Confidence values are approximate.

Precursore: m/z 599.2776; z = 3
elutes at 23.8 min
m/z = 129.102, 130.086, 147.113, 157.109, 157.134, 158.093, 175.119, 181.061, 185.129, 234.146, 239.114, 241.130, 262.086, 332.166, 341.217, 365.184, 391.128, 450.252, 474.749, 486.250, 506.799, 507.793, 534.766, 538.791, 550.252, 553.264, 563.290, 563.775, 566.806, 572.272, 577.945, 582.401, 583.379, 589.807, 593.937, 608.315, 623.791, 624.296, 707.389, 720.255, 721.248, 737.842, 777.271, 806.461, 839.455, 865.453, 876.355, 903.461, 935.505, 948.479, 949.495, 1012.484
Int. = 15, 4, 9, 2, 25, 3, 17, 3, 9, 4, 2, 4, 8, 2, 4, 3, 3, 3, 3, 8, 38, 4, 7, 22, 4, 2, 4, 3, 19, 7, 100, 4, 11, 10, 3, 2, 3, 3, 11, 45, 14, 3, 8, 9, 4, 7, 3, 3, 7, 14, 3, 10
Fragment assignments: 577.945 parent-CH4SO 3+, 720.255 b5, 538.791 y9 2+, 175.119 y1, 777.271 b6, 486.250 y4-CH4SO, 550.252 y4, 737.842 b12 2+, 624.296 b10 2+ M+1, 623.791 b10 2+, 158.093 y1-NH3, 876.355 b7, 903.461 y7-NH3, 332.166 y5 2+, 157.109 y1-H2O
Peptide: RC(+57.02)C(+57.02)QDGVTRLPMM(+15.99)R
Probability correct: 0.80
Other possibilities: RC(+57.02)C(+57.02)QDGVTRLPM(+15.99)MR (0.15)
These differ only in where the modification sits.
Neutral mass: 1794.811 Da

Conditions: Sampled organism(s): Homo sapiens. Protein cleavage by trypsin. Mass spectrometer used: Q Exactive HF.